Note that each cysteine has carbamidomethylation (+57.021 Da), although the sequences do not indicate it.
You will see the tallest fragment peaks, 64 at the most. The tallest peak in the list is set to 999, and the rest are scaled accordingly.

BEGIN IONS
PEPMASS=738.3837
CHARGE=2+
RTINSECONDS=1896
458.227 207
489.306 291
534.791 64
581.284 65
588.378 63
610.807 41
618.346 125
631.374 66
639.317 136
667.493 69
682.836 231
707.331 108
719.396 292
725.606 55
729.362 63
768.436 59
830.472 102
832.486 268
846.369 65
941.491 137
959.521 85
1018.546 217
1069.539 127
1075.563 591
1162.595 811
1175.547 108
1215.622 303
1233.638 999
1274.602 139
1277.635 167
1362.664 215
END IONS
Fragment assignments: y4 at 489.306; y5 at 618.346; y6 at 719.396; y7 at 832.486; y9 at 1018.546; y10 at 1075.563; y11 at 1162.595; y12 at 1233.638; y13 at 1362.664; b5 at 458.227; y12-H2O at 1215.622
Candidates: {"IEASGGELTETLQK": 0.99}
Chemical formula: C62H106N16O25
Precursor mass error: +0.9 ppm
Precursor neutral mass: 1474.753 Da
Stretches of unproven order: G6-E7, T11-K14

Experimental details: The sample material stems from Arabidopsis thaliana. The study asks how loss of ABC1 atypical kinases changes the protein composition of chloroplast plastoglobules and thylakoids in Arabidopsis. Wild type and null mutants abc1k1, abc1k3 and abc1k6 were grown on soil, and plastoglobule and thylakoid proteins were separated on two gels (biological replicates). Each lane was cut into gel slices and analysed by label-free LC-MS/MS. Sample conditions: strain: Col-0; time: 2.5 weeks growth; medium: soil, 16 hour photoperiod. The protease used was trypsin. MS used: Q Exactive.